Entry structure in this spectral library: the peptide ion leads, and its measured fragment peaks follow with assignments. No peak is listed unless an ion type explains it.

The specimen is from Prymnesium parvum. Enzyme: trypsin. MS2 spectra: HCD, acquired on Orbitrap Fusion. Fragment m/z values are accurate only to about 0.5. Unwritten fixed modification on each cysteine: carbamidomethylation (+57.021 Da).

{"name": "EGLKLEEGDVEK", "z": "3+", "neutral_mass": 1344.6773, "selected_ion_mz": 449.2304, "mass_to_charge": [129.16,147.16,169.06,187.16,258.17,272.10,276.17,375.24,410.27,490.21,523.35,547.31,652.41,658.36,676.36,787.38,805.46,918.51], "abundance": [1000,241,88,476,270,77,223,151,126,83,330,271,134,96,130,56,58,61], "label": ["y_1-H2O","y_1","b_2-H2O","b_2","y_2-H2O","a_3","y_2","y_3","b_4-H2O","y_4","b_5-H2O","y_5","b_6-H2O","y_6-H2O","y_6","y_7-H2O","y_7","y_8"]}
Probability: 0.99

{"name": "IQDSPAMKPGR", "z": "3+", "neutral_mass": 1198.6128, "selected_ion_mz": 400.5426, "mass_to_charge": [157.08,158.12,175.12,225.15,242.17,271.21,329.27,378.71,457.29,541.31,588.31,659.36], "abundance": [256,299,1000,247,400,180,762,199,263,305,438,397], "label": ["y_1-H2O","y_1-NH3","y_1","b_2-NH3","b_2","b_5++","y_3","y_7++","y_4","b_5","y_5","y_6"]}
Probability: 0.99

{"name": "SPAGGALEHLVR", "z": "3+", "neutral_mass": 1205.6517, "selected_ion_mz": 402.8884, "mass_to_charge": [110.04,157.12,175.22,185.17,262.66,274.20,387.30,447.72,476.25,511.84,524.33,653.45,766.50,894.51,951.54], "abundance": [464,889,602,511,280,296,485,158,236,166,1000,688,275,157,146], "label": ["H immonium","a_2 or y_1-H2O","y_1","b_2","y_4++","y_2","y_3","y_8++","y_9++","y_10++","y_4","y_5","y_6","y_8","y_9"]}
Probability: 0.99